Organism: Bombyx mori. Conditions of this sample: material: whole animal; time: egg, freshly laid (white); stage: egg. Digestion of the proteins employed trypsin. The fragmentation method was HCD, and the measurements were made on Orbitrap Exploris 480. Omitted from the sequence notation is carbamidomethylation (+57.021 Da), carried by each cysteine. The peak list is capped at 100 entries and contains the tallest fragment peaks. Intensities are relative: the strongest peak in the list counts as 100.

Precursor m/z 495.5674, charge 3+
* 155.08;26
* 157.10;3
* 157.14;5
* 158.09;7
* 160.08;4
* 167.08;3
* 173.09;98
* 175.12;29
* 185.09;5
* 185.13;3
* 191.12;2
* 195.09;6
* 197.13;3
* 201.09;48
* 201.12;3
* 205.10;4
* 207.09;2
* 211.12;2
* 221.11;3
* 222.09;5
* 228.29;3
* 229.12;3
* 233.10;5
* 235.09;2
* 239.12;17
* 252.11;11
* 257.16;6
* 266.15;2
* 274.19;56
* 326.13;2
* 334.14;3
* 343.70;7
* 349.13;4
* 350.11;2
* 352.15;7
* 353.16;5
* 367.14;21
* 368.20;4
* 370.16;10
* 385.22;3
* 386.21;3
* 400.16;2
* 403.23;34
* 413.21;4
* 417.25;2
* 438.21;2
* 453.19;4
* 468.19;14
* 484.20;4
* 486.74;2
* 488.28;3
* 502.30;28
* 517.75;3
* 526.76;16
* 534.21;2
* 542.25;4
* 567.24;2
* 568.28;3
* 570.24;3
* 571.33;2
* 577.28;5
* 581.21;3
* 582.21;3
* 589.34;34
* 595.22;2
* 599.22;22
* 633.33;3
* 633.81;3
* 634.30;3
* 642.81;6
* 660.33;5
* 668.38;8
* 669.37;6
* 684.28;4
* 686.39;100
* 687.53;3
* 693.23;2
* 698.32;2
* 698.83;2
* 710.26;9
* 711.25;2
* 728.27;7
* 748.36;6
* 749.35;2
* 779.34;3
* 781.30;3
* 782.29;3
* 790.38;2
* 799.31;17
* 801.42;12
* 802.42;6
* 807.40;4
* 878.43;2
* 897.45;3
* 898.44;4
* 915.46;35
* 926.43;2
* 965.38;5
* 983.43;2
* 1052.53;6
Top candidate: AEMTHNDPSVEVR
Confidence: very high
Other contenders: none found
Modifications: none
Chemical formula: C60H97N19O23S
Error: +5.3 ppm
Cleavages seen: 11 of 12
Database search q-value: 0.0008
Order not fixed by the main ion series: A1-E2
Explained peaks:
157.10  internal PS-CO
158.09  y1-NH3+
167.08  internal PS-H2O
173.09  a2+
175.12  y1+
185.09  internal PS
201.09  b2+
201.12  internal VE-CO
205.10  internal MT-CO
211.12  internal TH-CO
221.11  internal TH-H2O
229.12  internal VE
233.10  internal MT
239.12  internal TH
252.11  internal HN
257.16  y2-NH3+
274.19  y2+
343.70  y6++
352.15  internal MTH-H2O
353.16  internal THN
367.14  internal HND
370.16  internal MTH
385.22  y3-H2O+
386.21  y3-NH3+
400.16  b7++
403.23  y3+
413.21  internal PSVE
468.19  internal THND
484.20  internal MTHN
502.30  y4+
517.75  y9-H2O++
526.76  y9++
568.28  y10-H2O++
570.24  b5+
571.33  y5-H2O+
577.28  y10++
589.34  y5+
634.30  y11-NH3++
642.81  y11++
668.38  y6-H2O+
684.28  b6+
686.39  y6+
698.32  y12-H2O++
698.83  y12-H2O++ isotope
781.30  b7-H2O+
782.29  b7-NH3+
799.31  b7+
801.42  y7+
897.45  y8-H2O+
898.44  y8-NH3+
915.46  y8+
965.38  b9-H2O+
1052.53  y9+